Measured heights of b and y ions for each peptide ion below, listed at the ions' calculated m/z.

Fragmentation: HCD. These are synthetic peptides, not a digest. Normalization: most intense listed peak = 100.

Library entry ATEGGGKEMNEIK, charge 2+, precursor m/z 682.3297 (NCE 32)
147.113 82 y1
173.092 48 b2
260.197 77 y2
302.135 3 b3
359.156 4 b4
389.239 4 y3
416.178 3 b5
446.234 3 y7^2+
473.199 4 b6
474.745 5 y8^2+
488.214 5 b10^2+
531.766 89 y10^2+
552.735 17 b11^2+
596.287 100 y11^2+
601.294 7 b7
634.323 25 y5
646.811 77 y12^2+
730.337 13 b8
763.365 34 y6
861.377 12 b9
891.460 12 y7
948.482 21 y8
975.420 12 b10
1005.503 26 y9
1062.525 86 y10
1104.463 55 b11
1191.567 39 y11
1217.547 20 b12

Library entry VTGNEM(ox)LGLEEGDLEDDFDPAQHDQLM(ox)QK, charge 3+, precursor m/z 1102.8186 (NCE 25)
201.123 19 b2
275.171 8 y2
372.188 15 b4
422.207 9 y3
458.221 13 y7^2+
501.230 20 b5
606.296 100 y10^2+
648.266 22 b6
663.349 16 y5
663.809 8 y11^2+
737.343 21 y12^2+
761.350 32 b7
778.376 9 y6
794.857 11 y13^2+
818.371 14 b8
852.370 9 y14^2+
915.435 19 y7
916.891 10 y15^2+
931.455 15 b9
973.433 13 y16^2+
1043.494 15 y8
1059.458 35 y18^2+
1060.498 41 b10
1123.979 33 y19^2+
1188.500 29 y20^2+
1211.584 46 y10
1245.042 19 y21^2+
1246.562 12 b12
1265.040 16 b23^2+
1273.553 66 y22^2+
1330.095 31 y23^2+
1403.613 10 y24^2+

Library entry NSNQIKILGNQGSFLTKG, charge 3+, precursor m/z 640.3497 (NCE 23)
202.082 44 b2
204.134 27 y2
305.182 35 y3
316.125 10 b3
418.266 13 y4
419.227 17 y8^2+
444.184 25 b4
456.269 16 b8^2+
476.248 11 y9^2+
504.759 14 y10^2+
541.801 16 b10^2+
557.268 27 b5
561.301 26 y11^2+
565.334 12 y5
605.831 19 b11^2+
617.843 12 y12^2+
634.341 76 b12^2+
652.366 21 y6
681.891 40 y13^2+
685.363 9 b6
709.388 74 y7
738.433 49 y14^2+
798.447 34 b7
802.462 34 y15^2+
837.446 25 y8
858.457 15 b16^2+
859.483 100 y16^2+
902.999 15 y17^2+
911.531 12 b8
951.489 13 y9
1008.511 46 y10
1082.595 13 b10